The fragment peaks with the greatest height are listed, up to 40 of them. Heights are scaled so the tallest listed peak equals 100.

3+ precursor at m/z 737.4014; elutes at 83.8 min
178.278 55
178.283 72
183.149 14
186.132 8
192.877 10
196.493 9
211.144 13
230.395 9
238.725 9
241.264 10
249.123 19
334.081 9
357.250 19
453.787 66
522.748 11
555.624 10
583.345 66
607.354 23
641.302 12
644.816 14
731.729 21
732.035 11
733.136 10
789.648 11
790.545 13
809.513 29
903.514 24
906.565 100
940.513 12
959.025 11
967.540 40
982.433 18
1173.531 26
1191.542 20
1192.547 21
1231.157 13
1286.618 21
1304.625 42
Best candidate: EFQSWRLEDLPIIPEPLK (confidence 90%)
PTMs: none
Molecular formula: C104H160N24O29
Calculated monoisotopic mass: 2209.1783 Da
Error: +1.8 ppm
Bond coverage: 7 of 17
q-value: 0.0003
From protein: DNA topoisomerase 3 (topB, P96583)
Location: 57-74
Observed mass: 2209.182 Da
Fragment matches:
| m/z | ion |
|---|---|
| 357.250 | y3 |
| 583.345 | y5 |
| 809.513 | y7 |
| 906.565 | y8 |
| 453.787 | y8++ |
| 903.514 | y15++ |
| 967.540 | y16++ |
| 1191.542 | b9 |
| 1304.625 | b10 |
| 959.025 | y16-NH3++ |
| 1173.531 | b9-H2O |
| 1286.618 | b10-H2O |
| 249.123 | a2 |
| 731.729 | p-NH3+++ |
| 183.149 | internal-LP-CO |
| 211.144 | internal-LP |
| 1192.547 | b9 M+1 |

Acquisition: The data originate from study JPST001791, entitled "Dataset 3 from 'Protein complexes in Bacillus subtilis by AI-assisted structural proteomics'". The sample was sourced from Bacillus subtilis subsp. subtilis str. 168. Sample details: strain: 168; material: cells, soluble proteome; treatment: in-cell crosslinking with DSSO; extract: crosslinked peptides enriched by cation exchange and size exclusion chromatography. Enzymatic digestion was performed using trypsin. Spectra from Orbitrap Fusion Lumos.